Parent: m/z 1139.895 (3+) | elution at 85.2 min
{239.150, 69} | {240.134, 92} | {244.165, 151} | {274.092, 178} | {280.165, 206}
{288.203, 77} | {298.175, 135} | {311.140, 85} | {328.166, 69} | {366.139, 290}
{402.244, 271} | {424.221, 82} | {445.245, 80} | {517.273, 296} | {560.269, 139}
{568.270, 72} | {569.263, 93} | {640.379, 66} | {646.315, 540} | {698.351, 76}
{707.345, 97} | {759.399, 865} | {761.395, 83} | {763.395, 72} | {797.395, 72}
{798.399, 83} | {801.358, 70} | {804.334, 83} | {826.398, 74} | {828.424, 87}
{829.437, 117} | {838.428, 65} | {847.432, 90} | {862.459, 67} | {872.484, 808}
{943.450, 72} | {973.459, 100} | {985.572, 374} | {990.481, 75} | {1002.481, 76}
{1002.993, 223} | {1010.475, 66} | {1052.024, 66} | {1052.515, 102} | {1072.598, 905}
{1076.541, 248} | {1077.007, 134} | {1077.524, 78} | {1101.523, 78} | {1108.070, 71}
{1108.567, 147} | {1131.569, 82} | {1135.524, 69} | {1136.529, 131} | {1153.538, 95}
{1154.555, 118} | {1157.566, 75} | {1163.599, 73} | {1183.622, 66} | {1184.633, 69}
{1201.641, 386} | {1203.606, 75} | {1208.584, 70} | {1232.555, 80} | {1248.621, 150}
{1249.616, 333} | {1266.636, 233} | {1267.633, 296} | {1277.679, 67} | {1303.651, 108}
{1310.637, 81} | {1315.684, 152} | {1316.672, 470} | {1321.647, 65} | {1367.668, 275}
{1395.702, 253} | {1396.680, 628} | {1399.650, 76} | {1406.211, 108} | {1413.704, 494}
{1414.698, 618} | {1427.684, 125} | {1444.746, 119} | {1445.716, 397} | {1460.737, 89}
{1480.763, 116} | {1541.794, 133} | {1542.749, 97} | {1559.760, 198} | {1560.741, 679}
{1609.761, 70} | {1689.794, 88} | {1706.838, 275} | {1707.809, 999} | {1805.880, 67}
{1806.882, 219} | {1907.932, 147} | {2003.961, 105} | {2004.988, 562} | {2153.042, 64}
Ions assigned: 239.150: b2-H2O; 240.134: b2-NH3; 280.165: int(PTV-H2O); 288.203: y2; 298.175: int(PTV); 311.140: int(FY); 402.244: y3; 424.221: int(FYL); 445.245: int(FPTV); 517.273: y4; 560.269: int(PTVFD); 568.270: b5-H2O; 569.263: b5-NH3; 646.315: y5; 698.351: b11-H2O++; 759.399: y6; 797.395: b13-H2O++; 826.398: b7-NH3; 847.432: b14-NH3++; 872.484: y7; 973.459: b8-NH3; 985.572: y8; 990.481: b8; 1002.993: y17++; 1072.598: y9; 1136.529: b9-NH3; 1183.622: y10-H2O; 1184.633: y10-H2O isotope; 1201.641: y10; 1248.621: b10-H2O; 1249.616: b10-NH3; 1266.636: b10; 1267.633: b10 isotope; 1316.672: y11; 1395.702: b11-H2O; 1396.680: b11-NH3; 1413.704: b11; 1414.698: b11 isotope; 1445.716: y12; 1560.741: y13; 1689.794: y14-H2O; 1707.809: y14; 1806.882: y15; 1907.932: y16; 2004.988: y17
Best candidate: QKDVDKEFYLFPTVFDEN(deam)ESLLLEDNIR 0.98
Mods: deamidation on N18
Elemental formula: C155H233N35O52
Theoretical neutral mass: 3416.6664 Da
Cleavages seen: 18 of 27
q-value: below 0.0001
Protein match: Ceruloplasmin (CP, P00450)
Location: 571-598
Observed mass: 3416.663 Da

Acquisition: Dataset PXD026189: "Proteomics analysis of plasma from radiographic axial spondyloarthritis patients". The origin of the sample is Homo sapiens. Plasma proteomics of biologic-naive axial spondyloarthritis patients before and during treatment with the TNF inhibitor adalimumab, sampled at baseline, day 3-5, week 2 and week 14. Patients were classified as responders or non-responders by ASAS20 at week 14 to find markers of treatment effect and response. Recorded for this sample: material: depleted plasma; treatment: adalimumab; clinical group: axial spondyloarthritis, non-responder. Proteolytic enzyme: trypsin. Acquisition instrument: Q Exactive HF.